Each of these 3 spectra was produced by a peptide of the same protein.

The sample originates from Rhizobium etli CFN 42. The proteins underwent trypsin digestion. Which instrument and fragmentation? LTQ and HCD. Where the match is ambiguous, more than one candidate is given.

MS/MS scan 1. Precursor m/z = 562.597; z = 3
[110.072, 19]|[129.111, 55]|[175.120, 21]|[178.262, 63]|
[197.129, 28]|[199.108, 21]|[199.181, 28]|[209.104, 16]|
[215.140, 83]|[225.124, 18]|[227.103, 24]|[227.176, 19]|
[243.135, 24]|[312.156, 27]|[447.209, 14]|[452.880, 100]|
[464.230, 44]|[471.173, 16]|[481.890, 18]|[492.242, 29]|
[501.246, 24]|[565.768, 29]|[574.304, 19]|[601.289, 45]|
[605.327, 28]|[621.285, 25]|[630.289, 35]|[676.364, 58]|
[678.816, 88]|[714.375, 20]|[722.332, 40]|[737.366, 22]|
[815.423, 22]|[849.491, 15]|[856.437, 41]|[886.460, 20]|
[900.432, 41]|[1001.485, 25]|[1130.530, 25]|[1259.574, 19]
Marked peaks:
y1 +R: 175.120
y4 +SMA: 464.230
y5 +H: 601.289
y6 +L: 714.375
y7 +T: 815.423
y8 +A: 886.460
y9 +D: 1001.485
y9++: 501.246
y10 +E: 1130.530
y10++: 565.768
y11 +E: 1259.574
y11++: 630.289
y12++ +P: 678.816
y12+++: 452.880
y13++ +S: 722.332
y13+++: 481.890
b2 +EL: 243.135
y9-H2O++: 492.242
y11-H2O++: 621.285
b2-H2O: 225.124
b3-H2O: 312.156
a2: 215.140
PE-CO internal: 199.108
PE internal: 227.103
PEED internal: 471.173
immonium H: 110.072
Hits:
- ELSPEEDATLHSMAR (0.99)

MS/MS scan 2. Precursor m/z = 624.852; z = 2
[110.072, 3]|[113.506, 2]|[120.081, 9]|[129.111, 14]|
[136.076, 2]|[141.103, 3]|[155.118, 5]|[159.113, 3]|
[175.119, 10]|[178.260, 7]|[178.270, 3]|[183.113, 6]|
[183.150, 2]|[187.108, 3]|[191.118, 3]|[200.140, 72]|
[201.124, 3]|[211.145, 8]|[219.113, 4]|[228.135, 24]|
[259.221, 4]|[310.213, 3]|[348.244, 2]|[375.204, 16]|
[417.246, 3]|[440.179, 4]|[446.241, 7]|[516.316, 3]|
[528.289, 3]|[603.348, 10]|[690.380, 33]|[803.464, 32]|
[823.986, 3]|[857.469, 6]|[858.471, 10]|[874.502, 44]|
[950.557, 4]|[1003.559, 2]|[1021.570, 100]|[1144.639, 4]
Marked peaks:
y1 +R: 175.119
y3 +LE: 417.246
y4 +V: 516.316
y5 +S: 603.348
y6 +S: 690.380
y7 +L: 803.464
y8 +A: 874.502
y9 +F: 1021.570
b2 +NI: 228.135
b3 +F: 375.204
b4 +A: 446.241
y8-NH3: 857.469
y9-H2O: 1003.559
a2: 200.140
SV-CO internal: 159.113
LS-H2O internal: 183.113
SV internal: 187.108
FA-CO internal: 191.118
LS internal: 201.124
FA internal: 219.113
immonium F: 120.081
Hits:
- NIFALSSVLER (0.99)

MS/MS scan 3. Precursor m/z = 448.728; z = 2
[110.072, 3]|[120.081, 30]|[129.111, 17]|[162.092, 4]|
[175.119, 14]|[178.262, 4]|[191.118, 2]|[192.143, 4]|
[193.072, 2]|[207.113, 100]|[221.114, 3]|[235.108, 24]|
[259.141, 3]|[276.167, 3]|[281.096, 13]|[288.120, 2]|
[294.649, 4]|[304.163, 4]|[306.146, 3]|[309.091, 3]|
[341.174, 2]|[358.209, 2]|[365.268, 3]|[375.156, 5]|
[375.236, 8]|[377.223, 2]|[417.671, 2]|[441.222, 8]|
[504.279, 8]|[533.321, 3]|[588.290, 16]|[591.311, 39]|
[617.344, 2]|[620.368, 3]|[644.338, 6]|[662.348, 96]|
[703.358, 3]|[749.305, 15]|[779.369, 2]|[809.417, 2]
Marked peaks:
y1 +R: 175.119
y2 +T: 276.167
y3 +V: 375.236
y4 +E: 504.279
y5 +S: 591.311
y6 +A: 662.348
y7 +F: 809.417
b2 +SF: 235.108
b3 +A: 306.146
y2-NH3: 259.141
y3-NH3: 358.209
y6-H2O: 644.338
a2: 207.113
ASE internal: 288.120
immonium F: 120.081
Hits:
- SFASEVTR (0.99)

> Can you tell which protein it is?
histidine kinase (RHE_PF00265, Q2JZ31).